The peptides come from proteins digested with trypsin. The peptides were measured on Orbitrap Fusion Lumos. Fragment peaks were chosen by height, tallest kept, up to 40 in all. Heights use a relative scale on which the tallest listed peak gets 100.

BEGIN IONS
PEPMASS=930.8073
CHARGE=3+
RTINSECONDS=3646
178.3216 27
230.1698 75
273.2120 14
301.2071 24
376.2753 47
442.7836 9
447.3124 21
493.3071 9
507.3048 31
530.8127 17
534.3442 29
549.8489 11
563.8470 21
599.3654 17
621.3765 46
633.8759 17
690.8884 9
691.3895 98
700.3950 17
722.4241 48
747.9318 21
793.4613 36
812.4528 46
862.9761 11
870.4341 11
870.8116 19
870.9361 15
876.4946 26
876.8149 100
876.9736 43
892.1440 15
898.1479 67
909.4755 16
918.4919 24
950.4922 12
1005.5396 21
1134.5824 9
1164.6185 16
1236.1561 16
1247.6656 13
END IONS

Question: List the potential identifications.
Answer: [TMT6plex]-APK[TMT6plex]EELAS[Phospho]DLEEM[Oxidation]ATSSAK[TMT6plex]
Confidence: 99%
Lower-ranked matches: nothing close

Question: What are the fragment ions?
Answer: 230.1698 cleaved tag | 273.2120 a(1) | 301.2071 b(1) | 376.2753 y(1) | 442.7836 b(4)^2 | 447.3124 y(2) | 507.3048 b(5)^2 | 534.3442 y(3) | 563.8470 b(6)^2 | 599.3654 b(7)^2 | 621.3765 y(4) | 633.8759 b(8)-H3PO4^2 | 691.3895 b(9)-H3PO4^2 | 722.4241 y(5) | 747.9318 b(10)-H3PO4^2 | 793.4613 y(6) | 812.4528 b(11)-H3PO4^2 | 876.4946 y(7)-CH4SO | 876.9736 b(12)-H3PO4^2 | 898.1479 p-H3PO4^3 | 909.4755 p-CH4SO^3 | 950.4922 b(13)-H3PO4^2 | 1005.5396 y(8)-CH4SO | 1134.5824 y(9)-CH4SO | 1247.6656 y(10)-CH4SO

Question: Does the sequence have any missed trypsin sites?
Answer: The sequence shows 1: after K3.

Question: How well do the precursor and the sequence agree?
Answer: By calculation the m/z is 930.8078, which means an error of -0.5 ppm.

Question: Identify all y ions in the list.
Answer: y1, y2, y3, y4, y5 and y6.

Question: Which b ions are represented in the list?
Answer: b1, b4, b5, b6 and b7.